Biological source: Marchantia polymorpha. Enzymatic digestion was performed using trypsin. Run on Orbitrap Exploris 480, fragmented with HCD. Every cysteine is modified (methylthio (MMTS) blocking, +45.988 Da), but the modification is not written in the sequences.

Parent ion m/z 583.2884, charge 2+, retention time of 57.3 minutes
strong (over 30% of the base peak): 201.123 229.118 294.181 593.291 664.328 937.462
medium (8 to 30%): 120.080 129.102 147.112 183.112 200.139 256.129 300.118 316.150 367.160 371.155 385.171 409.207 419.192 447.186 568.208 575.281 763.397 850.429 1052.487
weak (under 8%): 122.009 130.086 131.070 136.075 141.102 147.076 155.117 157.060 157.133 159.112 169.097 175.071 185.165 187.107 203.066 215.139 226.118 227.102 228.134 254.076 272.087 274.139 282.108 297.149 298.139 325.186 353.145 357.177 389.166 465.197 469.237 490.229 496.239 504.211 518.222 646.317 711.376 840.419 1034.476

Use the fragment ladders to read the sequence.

For precursor m/z 583.2884 and charge 2+: neutral mass 1164.562 Da.

The y-ion series, read from the C-terminus, with a start of 19.018 (water plus a proton):
y1 147.112: +128.094 = K
y2 294.181: +147.069 = F
y3 409.207: +115.026 = D
y4 496.239: +87.032 = S
y5 593.291: +97.052 = P
y6 664.328: +71.037 = A
y7 763.397: +99.069 = V
y8 850.429: +87.032 = S
y9 937.462: +87.033 = S
y10 1052.487: +115.025 = D
What remains between the final y ion and the whole peptide (MH+)? 113.08 = L/I

b series | from N-terminus | start H+ (1.007):
b2 229.118: +228.111 = maybe D + L/I, or E + V, or M + P; order not shown
b3 316.150: +87.032 = S

The matching peptide is LDSSVAPSDFK; 1164.566 Da is its calculated mass. Note that the steps do not separate L from I.

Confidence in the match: 99%
Fragment annotation:
593.291  y5
664.328  y6
937.462  y9
229.118  b2
201.123  a2
294.181  y2
763.397  y7
1052.487  y10
300.118  int. PSD
850.429  y8
256.129  int. APS
371.155  int. APSD
129.102  y1-H2O
147.112  y1
447.186  int. PSDF
385.171  b4-H2O
316.150  b3
409.207  y3
575.281  y5-H2O
120.080  immonium F
646.317  y6-H2O
496.239  y4
141.102  int. AP-CO
274.139  int. SSV
469.237  y9^2+
298.139  b3-H2O
130.086  y1-NH3
175.071  int. SS
203.066  int. DS
147.076  int. SS-CO
187.107  int. SV
157.060  int. SS-H2O
169.097  int. AP
1034.476  y10-H2O
282.108  int. PSD-H2O
159.112  int. SV-CO
297.149  y5^2+
389.166  int. DSSV